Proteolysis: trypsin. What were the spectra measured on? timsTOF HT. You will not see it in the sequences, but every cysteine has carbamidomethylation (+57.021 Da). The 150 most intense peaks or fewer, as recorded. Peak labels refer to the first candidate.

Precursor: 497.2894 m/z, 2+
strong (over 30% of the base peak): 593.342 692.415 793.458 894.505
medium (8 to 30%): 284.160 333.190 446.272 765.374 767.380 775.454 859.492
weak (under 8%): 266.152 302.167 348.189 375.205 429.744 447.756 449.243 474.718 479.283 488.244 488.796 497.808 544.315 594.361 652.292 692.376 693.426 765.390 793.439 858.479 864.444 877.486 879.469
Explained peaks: 333.190 is y3 +TGR | 446.272 is y4 +L | 593.342 is y5 +F | 692.415 is y6 +V | 793.458 is y7 +T | 894.505 is y8 +T | 447.756 is y8^2 | 775.454 is y7-H2O | 877.486 is y8-NH3 | 284.160 is b3-H2O | 449.243 is internal TTVF
ID: VTTVFLTGR
Assignment confidence: near certain, 99%
Could also be: -
Mods: none
Calculated mass: 992.5655 Da
Matched intensity: 71%
Backbone bonds with an ion: 6 of 8
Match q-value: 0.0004
Precursor neutral mass: 992.564 Da